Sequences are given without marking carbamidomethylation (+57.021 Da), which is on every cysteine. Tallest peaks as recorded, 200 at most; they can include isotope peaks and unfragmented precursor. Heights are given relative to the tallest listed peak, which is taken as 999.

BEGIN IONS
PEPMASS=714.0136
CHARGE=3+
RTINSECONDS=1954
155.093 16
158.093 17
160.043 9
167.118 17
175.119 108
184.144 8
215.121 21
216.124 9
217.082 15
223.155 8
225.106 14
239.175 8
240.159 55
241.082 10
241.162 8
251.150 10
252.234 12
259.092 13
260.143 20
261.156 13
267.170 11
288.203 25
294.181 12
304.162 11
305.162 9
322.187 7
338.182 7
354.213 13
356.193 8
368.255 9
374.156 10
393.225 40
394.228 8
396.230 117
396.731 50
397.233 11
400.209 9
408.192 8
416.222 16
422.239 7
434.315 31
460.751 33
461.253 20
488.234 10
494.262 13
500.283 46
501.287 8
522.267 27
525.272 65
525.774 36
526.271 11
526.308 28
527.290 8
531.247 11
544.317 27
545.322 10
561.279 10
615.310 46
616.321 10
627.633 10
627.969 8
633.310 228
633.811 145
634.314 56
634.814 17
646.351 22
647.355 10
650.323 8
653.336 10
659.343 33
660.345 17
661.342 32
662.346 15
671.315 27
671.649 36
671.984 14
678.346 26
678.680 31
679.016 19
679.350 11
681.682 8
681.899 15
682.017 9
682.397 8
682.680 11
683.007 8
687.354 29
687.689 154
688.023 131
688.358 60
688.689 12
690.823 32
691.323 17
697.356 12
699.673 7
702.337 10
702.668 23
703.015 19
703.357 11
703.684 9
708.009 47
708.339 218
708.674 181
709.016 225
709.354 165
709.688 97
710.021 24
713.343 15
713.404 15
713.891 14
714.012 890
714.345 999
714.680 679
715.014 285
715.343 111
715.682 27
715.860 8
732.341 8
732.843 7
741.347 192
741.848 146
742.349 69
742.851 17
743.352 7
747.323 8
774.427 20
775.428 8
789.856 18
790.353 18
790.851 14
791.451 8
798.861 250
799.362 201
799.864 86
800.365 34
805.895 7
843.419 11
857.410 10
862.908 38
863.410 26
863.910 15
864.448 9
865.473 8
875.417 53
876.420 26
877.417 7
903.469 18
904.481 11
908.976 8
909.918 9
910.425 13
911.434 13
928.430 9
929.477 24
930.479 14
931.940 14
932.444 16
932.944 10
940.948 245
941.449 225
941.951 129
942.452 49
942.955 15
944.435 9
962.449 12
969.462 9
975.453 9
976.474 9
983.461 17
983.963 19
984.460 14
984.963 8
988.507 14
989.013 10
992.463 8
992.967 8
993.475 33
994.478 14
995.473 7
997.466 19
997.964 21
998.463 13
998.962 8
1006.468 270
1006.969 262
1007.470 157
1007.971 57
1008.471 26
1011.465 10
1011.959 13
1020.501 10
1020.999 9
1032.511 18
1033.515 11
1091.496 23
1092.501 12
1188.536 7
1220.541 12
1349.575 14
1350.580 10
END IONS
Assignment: RKMKDTDSEEEIREAFR - 99%
Mods: none; Molecular formula: C88H146N28O32S; Calculated mass: 2139.0379 Da; Precursor error: -8.8 ppm; Share of listed intensity explained: 29%; Cleavages seen: 13 of 16; Neutral mass: 2139.019 Da; Residues whose order the peaks leave open: R1-K2, S8-E9, I12-R13
Annotation:
- y13^2, 798.861
- y10^2, 633.310
- precursor-NH3^3, 708.339
- y13^2 isotope, 799.362
- y12^2, 741.347
- precursor-NH3^3 isotope, 708.674
- y12^2 isotope, 741.848
- y10^2 isotope, 633.811
- y6^2, 396.230
- y1, 175.119
- y13^2 2nd isotope, 799.864
- y12^2 2nd isotope, 742.349
- y8^2, 525.272
- y10^2 2nd isotope, 634.314
- y6^2 isotope, 396.731
- precursor-H2O^3, 708.009
- y3, 393.225
- y14^2, 862.908
- y8^2 isotope, 525.774
- y13^2 3rd isotope, 800.365
- y7^2, 460.751
- y5-NH3, 661.342
- y11^2, 690.823
- y4, 522.267
- y14^2 isotope, 863.410
- y6-NH3, 774.427
- KM internal, 260.143
- y7^2 isotope, 461.253
- y13-H2O^2, 789.856
- y13-H2O^2 isotope, 790.353
- y7-NH3, 903.469
- y8-NH3, 1032.511
- y1-NH3, 158.093
- y12^2 3rd isotope, 742.851
- y10^2 3rd isotope, 634.814
- y11^2 isotope, 691.323
- y14^2 2nd isotope, 863.910
- DT internal, 217.082
- y5-NH3 isotope, 662.346
- y13-H2O^2 2nd isotope, 790.851
- EE internal, 259.092
- y8^2 2nd isotope, 526.271
- y8-NH3 isotope, 1033.515
- y6^2 2nd isotope, 397.233
- y7-NH3 isotope, 904.481
- EE-H2O internal, 241.082
- y15^2, 928.430
- y2-NH3, 305.162
- y3 isotope, 394.228
- y6, 791.451
- y6-NH3 isotope, 775.428
- y12-H2O^2, 732.341
- y12-H2O^2 isotope, 732.843
- y2, 322.187

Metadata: organism=Homo sapiens. Experimental condition: material: protein complex of calmodulin and plectin actin-binding domain; treatment: cross-linking with DSS (disuccinimidyl suberate); method: LC-MS/MS, Q Exactive. Fragmentation was carried out by HCD.